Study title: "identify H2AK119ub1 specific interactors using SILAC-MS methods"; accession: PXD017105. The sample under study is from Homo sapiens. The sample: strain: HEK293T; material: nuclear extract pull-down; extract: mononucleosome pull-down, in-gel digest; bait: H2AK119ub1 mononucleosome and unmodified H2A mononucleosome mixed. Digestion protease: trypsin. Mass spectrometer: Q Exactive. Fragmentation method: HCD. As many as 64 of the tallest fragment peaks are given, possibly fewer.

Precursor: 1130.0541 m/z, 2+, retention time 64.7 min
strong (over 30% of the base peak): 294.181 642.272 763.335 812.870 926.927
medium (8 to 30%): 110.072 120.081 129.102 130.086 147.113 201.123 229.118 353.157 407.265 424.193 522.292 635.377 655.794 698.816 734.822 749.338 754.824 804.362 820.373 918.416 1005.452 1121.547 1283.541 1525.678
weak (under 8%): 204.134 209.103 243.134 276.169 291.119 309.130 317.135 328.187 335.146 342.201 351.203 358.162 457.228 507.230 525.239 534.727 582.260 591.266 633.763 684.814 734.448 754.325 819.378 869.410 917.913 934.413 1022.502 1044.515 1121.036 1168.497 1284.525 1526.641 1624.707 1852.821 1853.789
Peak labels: [(763.335, "b13++"), (294.181, "y2"), (642.272, "b11++"), (812.870, "b14++"), (926.927, "b16++"), (522.292, "y4"), (147.113, "y1"), (407.265, "y3"), (698.816, "b12++"), (353.157, "b3"), (129.102, "y1-H2O"), (635.377, "y5"), (110.072, "immonium H"), (754.824, "b13-NH3++"), (424.193, "b4"), (1121.547, "prec-NH3++"), (1283.541, "b11"), (918.416, "b16-NH3++"), (120.081, "immonium F"), (229.118, "internal DL"), (130.086, "y1-NH3"), (1525.678, "b13"), (804.362, "b14-NH3++"), (201.123, "internal DL-CO"), (820.373, "b7"), (1005.452, "b9"), (276.169, "y2-H2O"), (328.187, "internal VID"), (734.448, "y6"), (342.201, "internal LEV"), (335.146, "b3-H2O"), (525.239, "b5"), (209.103, "internal HA"), (633.763, "b11-NH3++"), (457.228, "internal DLEV"), (754.325, "b13-H2O++"), (309.130, "internal H[Carbamidomethyl]N"), (243.134, "internal LE"), (934.413, "b8"), (869.410, "b15++"), (1022.502, "y17++"), (358.162, "internal DLE"), (917.913, "b16-H2O++"), (507.230, "b5-H2O")]
Peptide candidates: {"NTHATTH[Carbamidomethyl]NAYDLEVIDIFK": "likely"}
Precursor neutral mass: 2258.094 Da